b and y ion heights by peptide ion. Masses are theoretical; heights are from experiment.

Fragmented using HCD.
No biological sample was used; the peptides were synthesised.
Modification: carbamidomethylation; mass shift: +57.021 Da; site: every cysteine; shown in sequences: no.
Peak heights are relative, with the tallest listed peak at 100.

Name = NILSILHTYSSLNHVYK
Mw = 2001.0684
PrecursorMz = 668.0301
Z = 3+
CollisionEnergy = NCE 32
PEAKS
147.113;17 [y1]
228.134;89 [b2]
310.176;45 [y2]
341.218;16 [b3]
409.245;17 [y3]
546.303;14 [y4]
606.306;9 [y10++]
660.346;13 [y5]
674.836;51 [y11++]
731.378;28 [y12++]
773.430;6 [y6]
787.920;11 [y13++]
797.423;5 [b14++]
831.436;54 [y14++]
860.462;16 [y7]
887.978;100 [y15++]
947.495;34 [y8]
1110.558;46 [y9]
1211.605;64 [y10]
1229.652;24 [b11]
1348.664;37 [y11]
1461.749;8 [y12]

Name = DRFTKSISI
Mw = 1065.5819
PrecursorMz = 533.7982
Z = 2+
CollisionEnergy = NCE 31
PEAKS
132.102;19 [y1]
219.134;100 [y2]
272.135;8 [b2]
324.677;3 [b5++]
332.218;5 [y3]
368.193;24 [b6++]
419.204;3 [b3]
424.735;33 [b7++]
468.251;25 [b8++]
476.285;38 [y8++]
520.251;22 [b4]
547.345;3 [y5]
648.346;58 [b5]
735.378;52 [b6]
795.461;3 [y7]
848.462;51 [b7]
935.495;8 [b8]

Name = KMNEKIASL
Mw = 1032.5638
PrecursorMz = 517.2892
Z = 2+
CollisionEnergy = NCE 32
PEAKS
132.102;40 [y1]
219.134;100 [y2]
260.143;11 [b2]
290.171;10 [y3]
316.165;2 [b5++]
372.707;8 [b6++]
374.186;4 [b3]
403.255;3 [y4]
408.226;17 [b7++]
451.742;15 [b8++]
503.228;32 [b4]
531.350;19 [y5]
631.323;35 [b5]
660.393;8 [y6]
744.407;31 [b6]
774.436;42 [y7]
815.444;41 [b7]
902.476;10 [b8]
905.476;38 [y8]

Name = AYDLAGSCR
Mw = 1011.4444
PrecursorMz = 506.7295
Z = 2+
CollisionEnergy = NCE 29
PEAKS
175.119;4 [y1]
235.108;31 [b2]
332.166;1 [y6++]
335.150;2 [y2]
350.135;71 [b3]
422.182;7 [y3]
463.219;6 [b4]
471.211;1 [y8++]
479.203;85 [y4]
534.256;2 [b5]
550.240;100 [y5]
663.324;46 [y6]
778.351;99 [y7]
941.415;3 [y8]

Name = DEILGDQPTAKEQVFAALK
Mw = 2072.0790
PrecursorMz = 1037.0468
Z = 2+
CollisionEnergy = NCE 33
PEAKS
147.113;25 [y1]
245.077;100 [b2]
260.197;21 [y2]
331.234;20 [y3]
358.161;85 [b3]
402.271;17 [y4]
471.245;10 [b4]
549.340;9 [y5]
651.874;16 [y12++]
776.466;9 [y7]
915.012;14 [y17++]
1302.742;43 [y12]
1602.849;11 [y15]

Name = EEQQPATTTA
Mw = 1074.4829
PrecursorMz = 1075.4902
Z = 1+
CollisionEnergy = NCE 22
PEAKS
515.210;7 [b4]
561.288;100 [y6]
683.299;13 [b6]
689.346;7 [y7]
784.347;26 [b7]
817.405;6 [y8]
885.395;30 [b8]
986.443;19 [b9]

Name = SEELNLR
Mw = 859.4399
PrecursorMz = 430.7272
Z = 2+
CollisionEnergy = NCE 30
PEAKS
175.119;11 [y1]
217.082;38 [b2]
258.169;1 [y4++]
288.203;8 [y2]
346.124;7 [b3]
402.246;22 [y3]
515.330;40 [y4]
644.373;100 [y5]
773.415;6 [y6]

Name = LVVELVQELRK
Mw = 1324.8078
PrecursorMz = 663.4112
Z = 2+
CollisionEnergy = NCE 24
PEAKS
147.113;8 [y1]
213.160;43 [b2]
303.214;10 [y2]
312.228;14 [b3]
416.298;9 [y3]
441.271;23 [b4]
443.279;2 [y7++]
507.801;17 [y8++]
545.341;12 [y4]
554.355;21 [b5]
557.335;100 [y9++]
590.358;11 [b10++]
606.869;18 [y10++]
653.423;11 [b6]
673.399;36 [y5]
772.468;43 [y6]
885.552;25 [y7]
910.524;6 [b8]
1014.594;32 [y8]
1023.608;5 [b9]
1113.663;41 [y9]
1179.710;8 [b10]

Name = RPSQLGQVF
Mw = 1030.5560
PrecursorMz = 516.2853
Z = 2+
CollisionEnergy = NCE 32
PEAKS
166.086;36 [y1]
254.161;4 [b2]
265.155;18 [y2]
291.672;3 [b5++]
320.182;9 [b6++]
384.212;10 [b7++]
433.746;4 [b8++]
469.252;16 [b4]
582.336;23 [b5]
639.357;21 [b6]
767.416;100 [b7]
866.484;20 [b8]

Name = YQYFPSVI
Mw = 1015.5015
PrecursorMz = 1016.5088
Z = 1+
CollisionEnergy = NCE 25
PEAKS
231.170;5 [y2]
292.129;46 [b2]
318.202;1 [y3]
415.255;100 [y4]
455.193;58 [b3]
562.324;24 [y5]
602.261;19 [b4]
699.314;2 [b5]
725.387;5 [y6]
786.346;2 [b6]
885.414;13 [b7]

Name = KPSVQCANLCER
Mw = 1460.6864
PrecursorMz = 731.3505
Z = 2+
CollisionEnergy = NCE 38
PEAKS
175.119;43 [y1]
226.155;43 [b2]
304.162;11 [y2]
464.192;20 [y3]
577.276;12 [y4]
667.303;27 [y11++]
691.319;29 [y5]
762.356;45 [y6]
922.387;92 [y7]
1050.446;98 [y8]
1149.514;52 [y9]
1236.546;97 [y10]
1333.599;100 [y11]

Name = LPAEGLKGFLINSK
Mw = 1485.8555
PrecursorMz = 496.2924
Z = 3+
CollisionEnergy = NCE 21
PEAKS
211.144;8 [b2]
234.145;1 [y2]
282.181;1 [b3]
348.188;2 [y3]
355.216;1 [b7++]
389.727;1 [y7++]
411.224;1 [b4]
453.774;2 [y8++]
457.261;1 [b9++]
461.272;4 [y4]
468.245;2 [b5]
513.803;2 [b10++]
538.827;7 [y10++]
574.356;5 [y5]
581.329;3 [b6]
603.348;8 [y11++]
638.867;54 [y12++]
687.393;100 [y13++]
709.424;2 [b7]
721.424;1 [y6]
778.446;5 [y7]
913.514;1 [b9]
1026.598;1 [b10]

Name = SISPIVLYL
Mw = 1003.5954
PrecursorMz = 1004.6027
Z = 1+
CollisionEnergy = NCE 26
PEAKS
201.123;2 [b2]
288.155;9 [b3]
295.165;21 [y2]
385.208;15 [b4]
408.249;3 [y3]
498.292;45 [b5]
507.318;10 [y4]
597.361;100 [b6]
710.445;80 [b7]
717.455;66 [y6]
804.487;16 [y7]
873.508;43 [b8]